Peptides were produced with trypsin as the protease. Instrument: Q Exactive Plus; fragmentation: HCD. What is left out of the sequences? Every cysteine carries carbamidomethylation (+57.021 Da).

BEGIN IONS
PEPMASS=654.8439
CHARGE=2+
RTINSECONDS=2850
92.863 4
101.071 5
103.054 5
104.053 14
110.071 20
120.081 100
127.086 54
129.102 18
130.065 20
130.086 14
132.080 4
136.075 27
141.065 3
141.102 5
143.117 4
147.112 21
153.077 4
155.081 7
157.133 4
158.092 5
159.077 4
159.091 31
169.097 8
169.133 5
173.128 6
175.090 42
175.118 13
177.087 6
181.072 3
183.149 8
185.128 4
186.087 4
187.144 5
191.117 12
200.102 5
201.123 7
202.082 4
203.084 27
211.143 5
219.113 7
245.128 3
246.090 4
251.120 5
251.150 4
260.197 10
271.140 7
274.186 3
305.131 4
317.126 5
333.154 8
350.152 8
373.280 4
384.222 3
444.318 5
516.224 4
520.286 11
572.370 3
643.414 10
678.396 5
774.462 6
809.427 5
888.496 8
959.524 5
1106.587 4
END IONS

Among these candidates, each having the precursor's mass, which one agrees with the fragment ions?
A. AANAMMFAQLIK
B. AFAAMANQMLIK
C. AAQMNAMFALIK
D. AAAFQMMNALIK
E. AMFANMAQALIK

The answer is E, AMFANMAQALIK.

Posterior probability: 99%
Annotated peaks:
* 101.07 = Q immonium
* 104.05 = M immonium
* 120.08 = F immonium
* 129.10 = y1-H2O+
* 130.09 = y1-NH3+
* 147.11 = y1+
* 157.13 = internal AL-CO
* 158.09 = internal AN-CO
* 175.09 = a2+
* 185.13 = internal AL
* 186.09 = internal AN
* 191.12 = internal FA-CO
* 200.10 = internal AQ
* 203.08 = b2+
* 219.11 = internal FA
* 246.09 = internal NM
* 260.20 = y2+
* 271.14 = internal AQA
* 317.13 = internal ANM
* 333.15 = internal FAN
* 350.15 = b3+
* 373.28 = y3+
* 384.22 = internal AQAL
* 444.32 = y4+
* 572.37 = y5+
* 643.41 = y6+
* 774.46 = y7+
* 888.50 = y8+
* 959.52 = y9+
* 1106.59 = y10+